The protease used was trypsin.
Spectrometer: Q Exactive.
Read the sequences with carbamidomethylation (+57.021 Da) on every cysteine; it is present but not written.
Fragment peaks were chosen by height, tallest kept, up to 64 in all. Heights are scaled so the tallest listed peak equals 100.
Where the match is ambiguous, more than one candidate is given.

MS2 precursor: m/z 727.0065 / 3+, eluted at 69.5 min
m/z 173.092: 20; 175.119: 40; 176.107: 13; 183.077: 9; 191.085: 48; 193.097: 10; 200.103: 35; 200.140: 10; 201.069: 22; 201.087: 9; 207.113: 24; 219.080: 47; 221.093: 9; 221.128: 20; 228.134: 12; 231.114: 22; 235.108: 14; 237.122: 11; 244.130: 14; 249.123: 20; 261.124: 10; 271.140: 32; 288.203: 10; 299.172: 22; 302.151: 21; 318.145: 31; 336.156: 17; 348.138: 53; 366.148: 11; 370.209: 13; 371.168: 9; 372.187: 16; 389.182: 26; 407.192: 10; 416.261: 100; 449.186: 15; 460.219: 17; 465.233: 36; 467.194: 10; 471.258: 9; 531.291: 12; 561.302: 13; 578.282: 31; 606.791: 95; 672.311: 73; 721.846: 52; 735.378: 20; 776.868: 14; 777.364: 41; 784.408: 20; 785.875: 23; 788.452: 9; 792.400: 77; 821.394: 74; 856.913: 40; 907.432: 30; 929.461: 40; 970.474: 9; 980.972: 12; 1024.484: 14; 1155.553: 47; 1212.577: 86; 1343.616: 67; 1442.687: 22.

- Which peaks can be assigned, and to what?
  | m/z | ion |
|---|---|
| 175.12 | y1 +R |
| 288.20 | y2 +L |
| 416.26 | y4 +GA |
| 531.29 | y5 +D |
| 735.38 | y7 +GF |
| 792.40 | y8 +G |
| 929.46 | y9 +H |
| 465.23 | y9(2+) |
| 1155.55 | y11 +PE |
| 578.28 | y11(2+) |
| 1212.58 | y12 +G |
| 606.79 | y12(2+) |
| 1343.62 | y13 +M |
| 672.31 | y13(2+) |
| 1442.69 | y14 +V |
| 721.85 | y14(2+) |
| 785.88 | y15(2+) +Q |
| 821.39 | y16(2+) +A |
| 856.91 | y17(2+) +A |
| 907.43 | y18(2+) +T |
| 980.97 | y19(2+) +F |
| 1024.48 | y20(2+) +S |
| 219.08 | b2 +MS |
| 366.15 | b3 +F |
| 467.19 | b4 +T |
| 776.87 | y15-H2O(2+) |
| 777.36 | y15-NH3(2+) |
| 201.07 | b2-H2O |
| 348.14 | b3-H2O |
| 449.19 | b4-H2O |
| 191.09 | a2 |
| 173.09 | int TA |
| 200.10 | int AQ |
| 200.14 | int QV-CO |
| 207.11 | int SF-CO |
| 221.13 | int FT-CO |
| 228.13 | int QV |
| 231.11 | int FT-H2O |
| 235.11 | int SF |
| 244.13 | int TAA |
| 249.12 | int FT |
| 271.14 | int AAQ |
| 299.17 | int AQV |
| 318.15 | int SFT-H2O |
| 336.16 | int SFT |
| 370.21 | int AAQV |
| 372.19 | int TAAQ |
| 407.19 | int SFTA |

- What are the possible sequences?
  MSFTAAQVMGPEHGGFDGALR, confident